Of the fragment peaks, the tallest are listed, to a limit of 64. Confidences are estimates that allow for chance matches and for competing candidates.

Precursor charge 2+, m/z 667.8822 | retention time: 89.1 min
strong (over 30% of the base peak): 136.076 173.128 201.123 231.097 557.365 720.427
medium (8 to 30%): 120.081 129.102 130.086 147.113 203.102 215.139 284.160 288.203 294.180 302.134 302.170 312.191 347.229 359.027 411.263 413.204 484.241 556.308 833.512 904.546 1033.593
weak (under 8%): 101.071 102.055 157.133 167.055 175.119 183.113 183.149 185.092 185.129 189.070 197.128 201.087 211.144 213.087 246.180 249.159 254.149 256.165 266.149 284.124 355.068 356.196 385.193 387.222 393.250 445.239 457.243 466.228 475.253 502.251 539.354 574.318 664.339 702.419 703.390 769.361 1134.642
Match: SLTEAIYPLTVK
P(correct): 99%
Modifications: none | Error: +0.4 ppm | Matched intensity: 83% | Bond coverage: 9 of 11 | Precursor neutral mass: 1333.750 Da | Stretches of unproven order: S1-L2, P8-L9
Peaks accounted for: 147.113 = y(1)+ +K; 246.180 = y(2)+ +V; 347.229 = y(3)+ +T; 557.365 = y(5)+ +PL; 720.427 = y(6)+ +Y; 833.512 = y(7)+ +I; 904.546 = y(8)+ +A; 1033.593 = y(9)+ +E; 1134.642 = y(10)+ +T; 201.123 = b(2)+ +SL; 302.170 = b(3)+ +T; 502.251 = b(5)+ +EA; 129.102 = y(1)-H2O+; 130.086 = y(1)-NH3+; 539.354 = y(5)-H2O+; 702.419 = y(6)-H2O+; 183.113 = b(2)-H2O+; 284.160 = b(3)-H2O+; 413.204 = b(4)-H2O+; 484.241 = b(5)-H2O+; 173.128 = a(2)+; 157.133 = internal AI-CO; 183.149 = internal PL-CO; 185.129 = internal AI; 197.128 = internal LT-H2O; 201.087 = internal EA; 203.102 = internal TE-CO; 211.144 = internal PL; 213.087 = internal TE-H2O; 215.139 = internal LT; 231.097 = internal TE; 284.124 = internal TEA-H2O; 294.180 = internal PLT-H2O; 302.134 = internal TEA; 312.191 = internal PLT; 411.263 = internal PLTV; 445.239 = internal AIYP; 475.253 = internal YPLT; 102.055 = imm(E); 136.076 = imm(Y)

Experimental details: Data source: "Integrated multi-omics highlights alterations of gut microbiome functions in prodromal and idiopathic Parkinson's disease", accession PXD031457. Conditions of this sample: organism: human gut metagenome; material: feces. Cleavage enzyme: trypsin. Data were collected on Q Exactive HF.